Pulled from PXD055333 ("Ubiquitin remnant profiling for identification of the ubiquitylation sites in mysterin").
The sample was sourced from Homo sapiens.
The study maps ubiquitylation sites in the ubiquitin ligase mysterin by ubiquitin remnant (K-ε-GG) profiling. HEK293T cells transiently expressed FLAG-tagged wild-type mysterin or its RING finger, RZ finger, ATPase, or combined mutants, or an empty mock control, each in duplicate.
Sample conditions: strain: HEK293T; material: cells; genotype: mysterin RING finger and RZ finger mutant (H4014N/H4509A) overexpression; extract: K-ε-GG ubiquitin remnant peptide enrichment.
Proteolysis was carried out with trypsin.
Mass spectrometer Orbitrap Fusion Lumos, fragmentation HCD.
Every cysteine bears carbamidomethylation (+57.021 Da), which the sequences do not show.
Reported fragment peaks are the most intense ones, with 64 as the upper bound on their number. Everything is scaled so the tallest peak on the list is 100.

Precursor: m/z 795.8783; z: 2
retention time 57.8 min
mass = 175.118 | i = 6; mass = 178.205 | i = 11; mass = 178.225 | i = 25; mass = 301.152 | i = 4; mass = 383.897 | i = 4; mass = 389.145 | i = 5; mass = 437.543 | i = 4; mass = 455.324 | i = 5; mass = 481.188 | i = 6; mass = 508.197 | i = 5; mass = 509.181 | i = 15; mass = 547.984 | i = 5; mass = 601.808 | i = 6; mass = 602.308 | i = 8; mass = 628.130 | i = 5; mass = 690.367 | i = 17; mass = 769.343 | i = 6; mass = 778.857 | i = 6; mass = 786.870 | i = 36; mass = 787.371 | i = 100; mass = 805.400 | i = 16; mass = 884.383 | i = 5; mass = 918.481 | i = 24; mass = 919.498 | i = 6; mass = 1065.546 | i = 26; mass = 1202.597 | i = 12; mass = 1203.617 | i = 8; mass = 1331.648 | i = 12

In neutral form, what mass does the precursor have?
The neutral mass is 1589.742 Da, from (m/z − 1.00728) × 2.

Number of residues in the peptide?
Peptide length = 11 residues.

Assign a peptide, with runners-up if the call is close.
QMEHFLDSWK[GG]R
Posterior probability: 0.99

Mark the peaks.
y1+ (175.118), b3+ (389.145), b4-H2O+ (508.197), b4-NH3+ (509.181), y8++ (601.808), y8++ M+1 (602.308), y4+ (690.367), b6-NH3+ (769.343), prec-H2O++ (786.870), prec-NH3++ (787.371), y5+ (805.400), y6+ (918.481), y7+ (1065.546), y8+ (1202.597), y9+ (1331.648)

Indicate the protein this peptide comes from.
E3 ubiquitin-protein ligase RNF213 (RNF213, Q63HN8), residues 1679 to 1689.

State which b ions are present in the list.
b3.

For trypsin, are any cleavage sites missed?
The peptide contains none.